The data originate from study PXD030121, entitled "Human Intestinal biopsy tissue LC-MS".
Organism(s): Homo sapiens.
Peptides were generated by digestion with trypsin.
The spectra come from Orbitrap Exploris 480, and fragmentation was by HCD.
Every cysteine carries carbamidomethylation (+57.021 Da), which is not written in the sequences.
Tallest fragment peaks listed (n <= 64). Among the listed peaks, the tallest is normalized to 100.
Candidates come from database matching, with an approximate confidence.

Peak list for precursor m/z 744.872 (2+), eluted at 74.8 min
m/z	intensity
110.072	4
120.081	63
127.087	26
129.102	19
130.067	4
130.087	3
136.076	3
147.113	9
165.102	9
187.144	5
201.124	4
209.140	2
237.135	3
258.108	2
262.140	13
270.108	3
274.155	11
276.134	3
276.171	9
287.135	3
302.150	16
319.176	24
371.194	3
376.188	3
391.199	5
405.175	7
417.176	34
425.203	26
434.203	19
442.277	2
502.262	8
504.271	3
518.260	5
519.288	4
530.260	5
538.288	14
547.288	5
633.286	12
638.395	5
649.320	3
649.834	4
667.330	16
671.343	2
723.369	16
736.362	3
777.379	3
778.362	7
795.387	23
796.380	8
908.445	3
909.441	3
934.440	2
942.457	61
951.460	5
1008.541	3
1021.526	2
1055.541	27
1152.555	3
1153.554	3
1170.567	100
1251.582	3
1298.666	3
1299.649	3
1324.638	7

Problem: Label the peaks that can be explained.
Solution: 147.113 -> y1; 262.140 -> y2; 425.203 -> y3; 538.288 -> y4; 667.330 -> y5; 795.387 -> y6; 942.457 -> y7; 1055.541 -> y8; 1170.567 -> y9; 671.343 -> y10++; 319.176 -> b2; 434.203 -> b3; 547.288 -> b4; 951.460 -> b7; 129.102 -> y1-H2O; 130.087 -> y1-NH3; 649.320 -> y5-H2O; 777.379 -> y6-H2O; 778.362 -> y6-NH3; 1152.555 -> y9-H2O; 302.150 -> b2-NH3; 417.176 -> b3-NH3; 530.260 -> b4-NH3; 934.440 -> b7-NH3; 736.362 -> p-NH3++; 258.108 -> internal QE; 276.134 -> internal FQ; 287.135 -> internal K(+43.01)D; 371.194 -> internal QEI; 376.188 -> internal DIF; 405.175 -> internal FQE; 518.260 -> internal IFQE; 120.081 -> imm. F; 136.076 -> imm. Y; 1153.554 -> y9-H2O isotope

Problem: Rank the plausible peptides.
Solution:
  FK(+43.01)DIFQEIYDK (85%)

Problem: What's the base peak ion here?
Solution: m/z 1170.567 represents y9, namely the last 9 residues (DIFQEIYDK), charge 1+.

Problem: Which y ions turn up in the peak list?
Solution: y1, y2, y3, y4, y5, y6, y7, y8, y9 and y10.

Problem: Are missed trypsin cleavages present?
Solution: It has none.

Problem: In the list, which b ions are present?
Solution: b2, b3, b4 and b7.